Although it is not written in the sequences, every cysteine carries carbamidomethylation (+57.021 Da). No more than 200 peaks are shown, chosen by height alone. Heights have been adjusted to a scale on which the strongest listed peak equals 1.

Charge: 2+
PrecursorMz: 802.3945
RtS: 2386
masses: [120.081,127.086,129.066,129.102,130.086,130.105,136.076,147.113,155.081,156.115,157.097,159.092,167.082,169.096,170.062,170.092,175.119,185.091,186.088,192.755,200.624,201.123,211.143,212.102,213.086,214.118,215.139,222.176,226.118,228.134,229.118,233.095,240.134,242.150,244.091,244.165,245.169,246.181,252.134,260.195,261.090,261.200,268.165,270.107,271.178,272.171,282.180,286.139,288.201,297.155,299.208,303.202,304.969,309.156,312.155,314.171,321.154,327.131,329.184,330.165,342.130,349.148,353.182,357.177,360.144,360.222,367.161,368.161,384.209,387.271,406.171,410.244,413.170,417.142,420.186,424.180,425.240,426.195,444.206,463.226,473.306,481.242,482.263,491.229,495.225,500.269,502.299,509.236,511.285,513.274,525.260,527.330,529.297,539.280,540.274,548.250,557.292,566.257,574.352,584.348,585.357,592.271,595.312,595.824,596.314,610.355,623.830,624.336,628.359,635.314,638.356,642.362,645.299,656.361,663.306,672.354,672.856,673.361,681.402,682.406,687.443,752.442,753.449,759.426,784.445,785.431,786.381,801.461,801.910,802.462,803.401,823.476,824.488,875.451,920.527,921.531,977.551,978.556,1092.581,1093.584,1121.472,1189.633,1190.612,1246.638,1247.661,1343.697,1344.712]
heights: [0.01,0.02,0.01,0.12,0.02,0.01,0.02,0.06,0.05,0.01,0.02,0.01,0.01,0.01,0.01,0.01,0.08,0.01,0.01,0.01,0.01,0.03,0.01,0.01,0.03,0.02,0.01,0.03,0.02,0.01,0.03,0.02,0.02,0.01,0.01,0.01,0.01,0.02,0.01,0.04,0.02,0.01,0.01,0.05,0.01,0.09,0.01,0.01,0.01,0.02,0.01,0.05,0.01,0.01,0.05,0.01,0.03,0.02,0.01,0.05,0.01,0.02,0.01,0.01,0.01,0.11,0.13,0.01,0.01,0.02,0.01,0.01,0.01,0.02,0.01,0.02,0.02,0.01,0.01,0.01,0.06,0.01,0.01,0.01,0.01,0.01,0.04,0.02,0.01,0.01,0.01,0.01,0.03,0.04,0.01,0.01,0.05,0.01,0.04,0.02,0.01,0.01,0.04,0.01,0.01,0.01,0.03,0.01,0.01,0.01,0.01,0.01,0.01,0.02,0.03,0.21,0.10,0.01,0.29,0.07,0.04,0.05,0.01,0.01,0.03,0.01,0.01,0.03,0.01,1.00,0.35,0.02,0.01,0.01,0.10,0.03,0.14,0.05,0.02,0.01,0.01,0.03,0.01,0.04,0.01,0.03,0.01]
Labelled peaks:
| m/z | ion |
|---|---|
| 175.12 | y1 +R |
| 288.20 | y2 +I |
| 527.33 | y5 +PAA |
| 584.35 | y6 +G |
| 681.40 | y7 +P |
| 752.44 | y8 +A |
| 823.48 | y9 +A |
| 920.53 | y10 +P |
| 977.55 | y11 +G |
| 1092.58 | y12 +D |
| 1189.63 | y13 +P |
| 595.31 | y13^2 |
| 1246.64 | y14 +G |
| 623.83 | y14^2 |
| 1343.70 | y15 +P |
| 672.35 | y15^2 |
| 261.09 | b2 +ME |
| 271.18 | y2-NH3 |
| 233.10 | a2 |
| 226.12 | internal GPA |
| 240.13 | internal PAA |
| 252.13 | internal PGP |
| 270.11 | internal GPD |
| 297.16 | internal GPAA |
| 327.13 | internal GPDG |
| 367.16 | internal PGPD |
| 424.18 | internal PGPDG |
| 509.24 | internal PDGPAA |
| 368.16 | internal PGPD 13C |
| 585.36 | y6 13C |
| 624.34 | y14^2 13C |
| 672.86 | y15^2 13C |
| 673.36 | y15^2 13C2 |
| 682.41 | y7 13C |
| 753.45 | y8 13C |
| 921.53 | y10 13C |
| 978.56 | y11 13C |
| 1093.58 | y12 13C |
| 1344.71 | y15 13C |
Best hit: MEPGPDGPAAPGPAAIR
Probability: 0.99
Calculated monoisotopic mass: 1602.7824 Da | Precursor mass error: -5.0 ppm | Intensity explained: 36% | Backbone bonds with an ion: 13 of 16 | Protein's organism: Mus musculus | Residues whose order the peaks leave open: M1-E2, P13-A15

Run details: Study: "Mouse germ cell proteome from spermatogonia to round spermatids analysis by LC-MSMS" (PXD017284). Organism(s): Mus musculus. Recorded for this sample: material: male germ cells; fraction: fraction 1. The digesting enzyme was trypsin. Mass spectrometer: Q Exactive HF. Fragmentation method: HCD.